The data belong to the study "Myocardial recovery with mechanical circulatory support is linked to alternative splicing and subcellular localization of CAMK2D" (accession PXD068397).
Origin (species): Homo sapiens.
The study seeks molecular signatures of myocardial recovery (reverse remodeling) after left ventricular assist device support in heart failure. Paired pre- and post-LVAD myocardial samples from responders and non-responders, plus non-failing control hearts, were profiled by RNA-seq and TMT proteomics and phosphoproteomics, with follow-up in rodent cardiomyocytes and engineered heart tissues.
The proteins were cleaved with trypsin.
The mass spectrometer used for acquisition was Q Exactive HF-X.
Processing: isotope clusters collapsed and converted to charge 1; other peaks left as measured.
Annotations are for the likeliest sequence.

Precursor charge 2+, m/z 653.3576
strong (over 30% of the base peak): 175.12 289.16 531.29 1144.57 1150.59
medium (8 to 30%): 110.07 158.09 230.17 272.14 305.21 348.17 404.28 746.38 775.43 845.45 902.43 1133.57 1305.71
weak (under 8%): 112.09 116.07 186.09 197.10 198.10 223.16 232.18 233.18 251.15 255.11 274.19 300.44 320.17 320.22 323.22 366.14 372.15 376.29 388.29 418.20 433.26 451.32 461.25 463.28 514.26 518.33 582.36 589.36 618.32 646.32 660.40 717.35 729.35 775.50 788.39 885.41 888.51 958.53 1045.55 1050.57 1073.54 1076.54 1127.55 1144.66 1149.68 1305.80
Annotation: y1 = 175.12, y2 = 289.16, y3 = 418.20, y4 = 531.29, y5 = 646.32, y6 = 717.35, y7 = 788.39, y8 = 902.43, b1 = 404.28, b2 = 518.33, b3 = 589.36, b4 = 660.40, b5 = 775.43, b6 = 888.51, y1-NH3 = 158.09, y2-NH3 = 272.14, y4-NH3 = 514.26, y8-NH3 = 885.41, a1 = 376.29, p = 1305.71, NAAD internal = 372.15, immonium R-NH3 = 112.09, whole tag = 305.21
Rank 1: (tmtpro)-VNAADIENR
Reliability: 99%
Formula: C48[13C]7H93N15[15N]2O19 | Explained intensity: 41% | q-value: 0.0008 | Protein match: Tyrosine-protein phosphatase non-receptor type 6 (PTPN6, P29350) | Taxon: Homo sapiens | Measured neutral mass: 1304.701 Da | Residues the ladder does not order: none